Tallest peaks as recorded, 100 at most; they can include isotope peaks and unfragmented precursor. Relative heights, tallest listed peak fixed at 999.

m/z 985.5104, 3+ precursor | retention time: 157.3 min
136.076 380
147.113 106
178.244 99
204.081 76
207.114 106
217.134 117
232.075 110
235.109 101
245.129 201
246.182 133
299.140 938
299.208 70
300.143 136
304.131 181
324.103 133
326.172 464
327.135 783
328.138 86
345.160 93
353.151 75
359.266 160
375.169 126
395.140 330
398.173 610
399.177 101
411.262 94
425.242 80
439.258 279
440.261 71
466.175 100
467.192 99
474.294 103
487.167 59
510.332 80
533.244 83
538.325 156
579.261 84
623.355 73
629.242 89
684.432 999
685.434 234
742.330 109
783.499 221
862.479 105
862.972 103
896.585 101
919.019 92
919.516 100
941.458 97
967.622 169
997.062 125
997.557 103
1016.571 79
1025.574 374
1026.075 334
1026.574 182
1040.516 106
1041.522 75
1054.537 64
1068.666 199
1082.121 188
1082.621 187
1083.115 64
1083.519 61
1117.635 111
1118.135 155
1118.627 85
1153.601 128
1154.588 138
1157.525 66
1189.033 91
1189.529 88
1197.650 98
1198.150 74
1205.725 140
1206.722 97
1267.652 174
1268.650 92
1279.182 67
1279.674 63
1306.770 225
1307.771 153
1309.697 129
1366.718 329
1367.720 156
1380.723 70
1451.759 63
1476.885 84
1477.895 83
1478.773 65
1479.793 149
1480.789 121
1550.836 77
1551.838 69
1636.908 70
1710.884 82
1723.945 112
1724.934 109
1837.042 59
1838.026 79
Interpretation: YYAYC[+57.0215]ALGGVLSC[+57.0215]GITHTAIVPLDLVK (0.99)
Modified residues: carbamidomethylation on C5 and carbamidomethylation on C13
Intensity explained: 72%
Bond coverage: 22 of 26
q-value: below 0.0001
Measured neutral mass: 2953.509 Da
Peak labels: 147.113 = y_1, 246.182 = y_2, 359.266 = y_3, 474.294 = y_4, 684.432 = y_6, 783.499 = y_7, 896.585 = y_8, 967.622 = y_9, 1068.666 = y_10, 1205.725 = y_11, 1306.770 = y_12, 1476.885 = y_14, 1636.908 = y_15, 1723.945 = y_16, 862.479 = y_16^2+, 1837.042 = y_17, 919.019 = y_17^2+, 997.062 = y_19^2+, 1025.574 = y_20^2+, 1082.121 = y_21^2+, 1117.635 = y_22^2+, 1197.650 = y_23^2+, 1279.182 = y_24^2+, 327.135 = b_2, 398.173 = b_3, 1016.571 = y_20-H2O^2+, 299.140 = a_2, 204.081 = internal C[+57.0215]A-CO, 207.114 = internal YA-CO, 232.075 = internal C[+57.0215]A, 235.109 = internal YA, 324.103 = internal YC[+57.0215], 326.172 = internal PLD, 345.160 = internal C[+57.0215]AL, 395.140 = internal AYC[+57.0215], 425.242 = internal VPLD, 439.258 = internal PLDL, 466.175 = internal AYC[+57.0215]A, 538.325 = internal PLDLV, 136.076 = immonium Y, 300.143 = a_2 iso1, 328.138 = b_2 iso1, 399.177 = b_3 iso1, 440.261 = internal PLDL iso1, 685.434 = y_6 iso1, 919.516 = y_17^2+ iso1, 997.557 = y_19^2+ iso1, 1026.075 = y_20^2+ iso1, 1026.574 = y_20^2+ iso2, 1082.621 = y_21^2+ iso1, 1083.115 = y_21^2+ iso2, 1118.135 = y_22^2+ iso1, 1198.150 = y_23^2+ iso1, 1206.722 = y_11 iso1, 1279.674 = y_24^2+ iso1, 1307.771 = y_12 iso1, 1477.895 = y_14 iso1, 1724.934 = y_16 iso1

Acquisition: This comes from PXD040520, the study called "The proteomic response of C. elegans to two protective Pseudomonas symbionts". The sample under study is from Caenorhabditis elegans. Experimental condition: material: whole body; genotype: wild type; treatment: Pseudomonas lurida MYb11; time: 12 h post L4 (young adult); medium: peptone-free medium plates. Digest: trypsin. Acquisition: HCD on Orbitrap Fusion Lumos.